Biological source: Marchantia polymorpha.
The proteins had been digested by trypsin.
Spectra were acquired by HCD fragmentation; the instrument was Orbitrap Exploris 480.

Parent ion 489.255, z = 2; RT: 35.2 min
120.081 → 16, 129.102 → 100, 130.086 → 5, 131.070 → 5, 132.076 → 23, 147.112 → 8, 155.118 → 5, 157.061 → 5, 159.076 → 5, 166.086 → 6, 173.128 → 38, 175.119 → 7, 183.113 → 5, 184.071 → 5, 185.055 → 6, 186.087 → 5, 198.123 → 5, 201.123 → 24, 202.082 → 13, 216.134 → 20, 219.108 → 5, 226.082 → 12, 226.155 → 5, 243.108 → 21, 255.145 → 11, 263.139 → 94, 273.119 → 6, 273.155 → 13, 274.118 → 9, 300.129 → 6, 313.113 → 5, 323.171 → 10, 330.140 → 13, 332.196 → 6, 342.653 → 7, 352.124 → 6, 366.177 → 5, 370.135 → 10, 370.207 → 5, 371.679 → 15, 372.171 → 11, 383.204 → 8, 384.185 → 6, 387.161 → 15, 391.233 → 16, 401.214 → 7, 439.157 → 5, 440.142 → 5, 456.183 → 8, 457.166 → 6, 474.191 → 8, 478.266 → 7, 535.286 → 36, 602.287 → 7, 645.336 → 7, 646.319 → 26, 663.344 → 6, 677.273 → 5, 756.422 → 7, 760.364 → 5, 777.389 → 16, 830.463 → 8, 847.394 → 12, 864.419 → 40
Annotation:
F immonium: 120.081
y1: 166.086
a2: 173.128
b2-H2O: 183.113
internal-SN-H2O: 184.071
internal-QG: 186.087
internal-SK-H2O: 198.123
b2: 201.123
internal-SN: 202.082
internal-SK: 216.134
internal-KP: 226.155
internal-NQ: 243.108
internal-GSK-H2O: 255.145
y2: 263.139
internal-QGS: 273.119
internal-GSK: 273.155
internal-NQG: 300.129
y6-H2O^2: 323.171
internal-SNQ: 330.140
internal-GSKP: 370.207
internal-SNQG: 387.161
y3: 391.233
internal-QGSK: 401.214
y4: 478.266
y5: 535.286
y6-H2O: 645.336
y6-NH3: 646.319
y6: 663.344
y7-NH3: 760.364
y7: 777.389
y8-NH3: 847.394
y8: 864.419
Candidate sequences:
* ISNQGSKPF 0.99
Modifications: none
Elemental formula: C43H68N12O14
Theoretical neutral mass: 976.4978 Da
Explained intensity: 61%
Measured neutral mass: 976.495 Da
Peptide ends: one end was not made by the enzyme
Residues the ladder does not order: none